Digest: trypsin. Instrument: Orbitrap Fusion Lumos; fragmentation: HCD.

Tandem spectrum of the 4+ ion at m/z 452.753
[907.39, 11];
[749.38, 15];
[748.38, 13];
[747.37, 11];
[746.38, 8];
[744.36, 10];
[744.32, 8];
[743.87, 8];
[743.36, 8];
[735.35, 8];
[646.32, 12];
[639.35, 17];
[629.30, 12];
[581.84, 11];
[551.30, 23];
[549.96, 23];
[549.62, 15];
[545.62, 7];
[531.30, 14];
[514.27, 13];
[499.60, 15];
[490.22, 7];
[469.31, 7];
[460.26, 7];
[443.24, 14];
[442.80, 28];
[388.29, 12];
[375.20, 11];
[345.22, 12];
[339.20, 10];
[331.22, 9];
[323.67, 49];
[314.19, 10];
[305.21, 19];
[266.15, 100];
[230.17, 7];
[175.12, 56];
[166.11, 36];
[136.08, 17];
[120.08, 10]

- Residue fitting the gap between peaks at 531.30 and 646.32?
  A residue mass of 115.03, that of aspartate (D), matches the observed gap of 115.02.

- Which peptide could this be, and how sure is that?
  [TMTpro]-FK[TMTpro]YDDAERR, probability 99%

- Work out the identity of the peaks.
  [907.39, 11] y7-NH3;
[749.38, 15] unassigned;
[748.38, 13] unassigned;
[747.37, 11] unassigned;
[746.38, 8] unassigned;
[744.36, 10] unassigned;
[744.32, 8] y6-NH3;
[743.87, 8] unassigned;
[743.36, 8] unassigned;
[735.35, 8] unassigned;
[646.32, 12] y5;
[639.35, 17] b5++;
[629.30, 12] y5-NH3;
[581.84, 11] b4++;
[551.30, 23] unassigned;
[549.96, 23] unassigned;
[549.62, 15] unassigned;
[545.62, 7] unassigned;
[531.30, 14] y4;
[514.27, 13] y4-NH3;
[499.60, 15] unassigned;
[490.22, 7] unassigned;
[469.31, 7] unassigned;
[460.26, 7] y3;
[443.24, 14] y3-NH3;
[442.80, 28] b2++;
[388.29, 12] unassigned;
[375.20, 11] unassigned;
[345.22, 12] unassigned;
[339.20, 10] unassigned;
[331.22, 9] y2;
[323.67, 49] y5++;
[314.19, 10] y2-NH3;
[305.21, 19] whole tag;
[266.15, 100] y4++;
[230.17, 7] unassigned;
[175.12, 56] y1;
[166.11, 36] y2++;
[136.08, 17] immonium Y;
[120.08, 10] immonium F

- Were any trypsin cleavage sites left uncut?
  Number missed: 2, directly after K2 and R8.